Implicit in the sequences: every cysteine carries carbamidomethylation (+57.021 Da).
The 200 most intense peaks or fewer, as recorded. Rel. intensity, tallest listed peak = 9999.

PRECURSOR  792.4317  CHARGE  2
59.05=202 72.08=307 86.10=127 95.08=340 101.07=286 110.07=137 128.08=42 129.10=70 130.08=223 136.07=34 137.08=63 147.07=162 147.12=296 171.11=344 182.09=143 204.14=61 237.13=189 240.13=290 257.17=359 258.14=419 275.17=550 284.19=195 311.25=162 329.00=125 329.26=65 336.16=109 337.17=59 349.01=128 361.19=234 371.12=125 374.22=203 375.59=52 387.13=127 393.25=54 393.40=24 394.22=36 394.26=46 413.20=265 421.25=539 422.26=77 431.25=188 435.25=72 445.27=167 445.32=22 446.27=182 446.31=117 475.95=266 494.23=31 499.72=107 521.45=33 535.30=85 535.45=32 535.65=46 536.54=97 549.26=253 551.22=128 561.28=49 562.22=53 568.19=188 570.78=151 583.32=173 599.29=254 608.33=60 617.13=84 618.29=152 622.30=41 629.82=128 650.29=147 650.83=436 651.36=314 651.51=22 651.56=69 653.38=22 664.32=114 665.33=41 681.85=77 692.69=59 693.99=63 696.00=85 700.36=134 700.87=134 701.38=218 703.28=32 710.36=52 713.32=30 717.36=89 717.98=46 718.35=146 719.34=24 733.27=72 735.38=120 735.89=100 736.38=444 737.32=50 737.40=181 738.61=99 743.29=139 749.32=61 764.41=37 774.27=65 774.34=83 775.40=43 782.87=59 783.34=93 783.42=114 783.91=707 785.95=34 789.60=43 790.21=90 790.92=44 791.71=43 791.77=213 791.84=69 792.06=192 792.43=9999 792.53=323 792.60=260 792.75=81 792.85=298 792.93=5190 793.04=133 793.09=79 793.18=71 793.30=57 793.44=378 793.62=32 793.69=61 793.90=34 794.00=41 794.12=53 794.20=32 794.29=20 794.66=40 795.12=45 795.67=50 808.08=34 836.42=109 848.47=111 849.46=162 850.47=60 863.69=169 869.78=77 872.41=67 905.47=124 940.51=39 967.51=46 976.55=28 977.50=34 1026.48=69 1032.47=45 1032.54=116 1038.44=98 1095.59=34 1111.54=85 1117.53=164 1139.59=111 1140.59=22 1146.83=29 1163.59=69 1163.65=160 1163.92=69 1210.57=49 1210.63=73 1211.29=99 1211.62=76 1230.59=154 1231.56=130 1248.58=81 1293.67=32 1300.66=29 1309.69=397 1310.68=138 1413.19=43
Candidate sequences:
1) IAVHNEALGAYAVQK (99%)
Chemical formula: C71H114N20O21 | Explained intensity: 46% | Bond coverage: 11 of 14 | Stretches of unproven order: I1-A2, E6-A7, A10-Y11
Annotation: 147.12 [y1], 275.17 [y2], 445.27 [y4], 736.38 [y7], 1163.59 [y11], 1300.66 [y12], 650.83 [y12++], 700.36 [y13++], 284.19 [b3], 421.25 [b4], 535.30 [b5], 735.38 [b7], 848.47 [b8], 905.47 [b9], 1139.59 [b11], 1210.63 [b12], 1309.69 [b13], 258.14 [y2-NH3], 1032.54 [y10-NH3], 717.36 [b7-H2O], 718.35 [b7-NH3], 561.28 [b11-H2O++], 710.36 [b14-H2O++], 783.42 [precursor-H2O++], 783.91 [precursor-NH3++], 792.43 [precursor++], 72.08 [immonium V], 86.10 [immonium L/I], 101.07 [immonium Q], 110.07 [immonium H], 422.26 [b4 isotope], 700.87 [y13++ isotope], 1140.59 [b11 isotope], 1211.62 [b12 isotope], 1310.68 [b13 isotope]

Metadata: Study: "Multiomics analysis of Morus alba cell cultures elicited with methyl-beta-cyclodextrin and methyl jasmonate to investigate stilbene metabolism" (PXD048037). The biological material was derived from Morus alba. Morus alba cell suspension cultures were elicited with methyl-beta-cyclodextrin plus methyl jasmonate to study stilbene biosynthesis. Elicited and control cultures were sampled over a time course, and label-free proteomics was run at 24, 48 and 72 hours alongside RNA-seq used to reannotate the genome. The protease used was trypsin. How were the spectra acquired? On 6550 iFunnel Q-TOF LC/MS, using CID.